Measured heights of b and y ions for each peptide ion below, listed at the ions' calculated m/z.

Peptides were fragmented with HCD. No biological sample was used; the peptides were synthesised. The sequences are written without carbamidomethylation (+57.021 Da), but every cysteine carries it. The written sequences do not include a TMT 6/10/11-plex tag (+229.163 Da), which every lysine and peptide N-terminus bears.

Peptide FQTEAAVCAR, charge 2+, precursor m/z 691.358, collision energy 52
175.119 ; intensité 100 <y1>
246.156 ; intensité 24 <y2>
377.239 ; intensité 65 <b1>
406.187 ; intensité 11 <y3>
505.297 ; intensité 44 <b2>
576.292 ; intensité 5 <y5>
606.345 ; intensité 28 <b3>
647.329 ; intensité 8 <y6>
735.387 ; intensité 57 <b4>
776.372 ; intensité 2 <y7>
806.425 ; intensité 28 <b5>
877.462 ; intensité 6 <b6>

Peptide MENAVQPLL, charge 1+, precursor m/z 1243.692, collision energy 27
342.239 ; intensité 2 <y3>
361.211 ; intensité 2 <b1>
470.297 ; intensité 3 <y4>
490.253 ; intensité 5 <b2>
604.296 ; intensité 6 <b3>
675.333 ; intensité 17 <b4>
774.402 ; intensité 42 <b5>
902.460 ; intensité 100 <b6>
999.513 ; intensité 2 <b7>
1112.597 ; intensité 13 <b8>

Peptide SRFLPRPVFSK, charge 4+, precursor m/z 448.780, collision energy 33
232.158 ; intensité 2 <y2++>
237.155 ; intensité 24 <b2++>
305.692 ; intensité 3 <y3++>
310.690 ; intensité 4 <b3++>
317.202 ; intensité 2 <b1>
329.541 ; intensité 15 <b6+++>
361.892 ; intensité 1 <b7+++>
367.232 ; intensité 20 <b4++>
376.276 ; intensité 100 <y1>
394.915 ; intensité 2 <b8+++>
403.752 ; intensité 4 <y5++>
415.758 ; intensité 2 <b5++>
443.938 ; intensité 4 <b9+++>
463.308 ; intensité 67 <y2>
472.949 ; intensité 3 <b10+++>
473.303 ; intensité 12 <b2>
492.640 ; intensité 1 <y10+++>
493.809 ; intensité 10 <b6++>
530.329 ; intensité 52 <y7++>
586.871 ; intensité 12 <y8++>
591.869 ; intensité 2 <b8++>
610.376 ; intensité 34 <y3>
620.372 ; intensité 1 <b3>
660.406 ; intensité 16 <y9++>
665.403 ; intensité 2 <b9++>
708.919 ; intensité 2 <b10++>
709.445 ; intensité 6 <y4>
806.497 ; intensité 8 <y5>

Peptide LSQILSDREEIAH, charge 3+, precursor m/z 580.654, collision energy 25
156.077 ; intensité 100 <y1>
227.114 ; intensité 18 <y2>
340.198 ; intensité 4 <y3>
343.254 ; intensité 1 <b1>
377.696 ; intensité 12 <y6++>
478.725 ; intensité 1 <y8++>
535.267 ; intensité 1 <y9++>
558.345 ; intensité 5 <b3>
571.840 ; intensité 2 <b8++>
636.361 ; intensité 1 <b9++>
671.429 ; intensité 4 <b4>
700.883 ; intensité 12 <b10++>
757.425 ; intensité 19 <b11++>
792.943 ; intensité 68 <b12++>
956.443 ; intensité 2 <y8>
986.572 ; intensité 2 <b7>